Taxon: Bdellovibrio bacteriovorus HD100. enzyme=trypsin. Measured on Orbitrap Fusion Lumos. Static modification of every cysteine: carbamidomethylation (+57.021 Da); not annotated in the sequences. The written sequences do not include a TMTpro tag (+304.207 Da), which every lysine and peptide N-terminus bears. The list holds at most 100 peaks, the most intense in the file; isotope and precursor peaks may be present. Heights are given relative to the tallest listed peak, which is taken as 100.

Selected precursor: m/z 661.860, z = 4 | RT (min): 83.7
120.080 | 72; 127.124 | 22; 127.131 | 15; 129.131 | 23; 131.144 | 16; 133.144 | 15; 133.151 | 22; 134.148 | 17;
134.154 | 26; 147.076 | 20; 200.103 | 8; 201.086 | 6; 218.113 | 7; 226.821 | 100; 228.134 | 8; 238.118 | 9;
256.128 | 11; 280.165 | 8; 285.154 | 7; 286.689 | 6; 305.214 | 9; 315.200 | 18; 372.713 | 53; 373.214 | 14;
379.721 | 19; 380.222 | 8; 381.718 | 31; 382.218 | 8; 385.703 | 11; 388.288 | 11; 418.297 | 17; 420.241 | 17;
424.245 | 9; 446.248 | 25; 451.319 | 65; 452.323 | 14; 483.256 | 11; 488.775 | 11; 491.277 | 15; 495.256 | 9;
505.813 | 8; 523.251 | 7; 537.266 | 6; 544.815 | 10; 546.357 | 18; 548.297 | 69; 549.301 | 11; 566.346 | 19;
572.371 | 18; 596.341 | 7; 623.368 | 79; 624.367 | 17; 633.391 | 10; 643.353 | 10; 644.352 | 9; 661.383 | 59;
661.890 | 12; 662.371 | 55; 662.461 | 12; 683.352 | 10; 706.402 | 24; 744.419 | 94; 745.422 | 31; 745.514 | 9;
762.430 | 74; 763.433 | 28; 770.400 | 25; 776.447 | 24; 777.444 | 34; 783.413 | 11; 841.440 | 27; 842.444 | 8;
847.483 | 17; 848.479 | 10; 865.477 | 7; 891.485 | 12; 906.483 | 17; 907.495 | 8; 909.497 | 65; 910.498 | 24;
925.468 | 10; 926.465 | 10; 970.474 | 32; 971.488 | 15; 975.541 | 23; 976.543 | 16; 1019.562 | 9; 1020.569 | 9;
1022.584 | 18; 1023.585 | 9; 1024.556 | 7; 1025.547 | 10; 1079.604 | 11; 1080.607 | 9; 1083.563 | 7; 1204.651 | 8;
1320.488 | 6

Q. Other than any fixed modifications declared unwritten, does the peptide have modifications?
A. Yes: oxidation on M17.

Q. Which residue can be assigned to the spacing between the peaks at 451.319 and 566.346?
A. The residue mass of aspartate (D) is 115.027, which matches the gap of 115.027.

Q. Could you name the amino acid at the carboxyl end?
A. K (lysine).

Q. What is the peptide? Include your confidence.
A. DAGITFIGPTVANIEAM[Oxidation]GDK [near certain, 99%]

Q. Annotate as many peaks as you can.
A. F immonium = 120.080 | tag reporter = 127.124 | tag reporter = 127.131 | tag reporter = 129.131 | tag reporter = 131.144 | tag reporter = 133.144 | tag reporter = 133.151 | tag reporter = 134.148 | tag reporter = 134.154 | int EA = 201.086 | int NI = 228.134 | int GPT-H2O = 238.118 | int GPT = 256.128 | int VAN = 285.154 | tag ion = 305.214 | y4^2 = 385.703 | b1 = 420.241 | y1 = 451.319 | y1+i = 452.323 | int PTVAN = 483.256 | b2 = 491.277 | b3 = 548.297 | b3+i = 549.301 | y2 = 566.346 | int PTVANI = 596.341 | y3 = 623.368 | y3+i = 624.367 | y4-CH4SO = 706.402 | b5-H2O = 744.419 | b5-H2O+i = 745.422 | b5 = 762.430 | b5+i = 763.433 | y4 = 770.400 | y5-CH4SO = 777.444 | y12^2 = 783.413 | y5 = 841.440 | y5+i = 842.444 | b6-H2O = 891.485 | y6-CH4SO = 906.483 | b6 = 909.497 | b6+i = 910.498 | y6 = 970.474 | y7-CH4SO = 1019.562 | y7-CH4SO+i = 1020.569 | b7 = 1022.584 | b7+i = 1023.585 | b8 = 1079.604 | b8+i = 1080.607 | y7 = 1083.563 | y9-CH4SO = 1204.651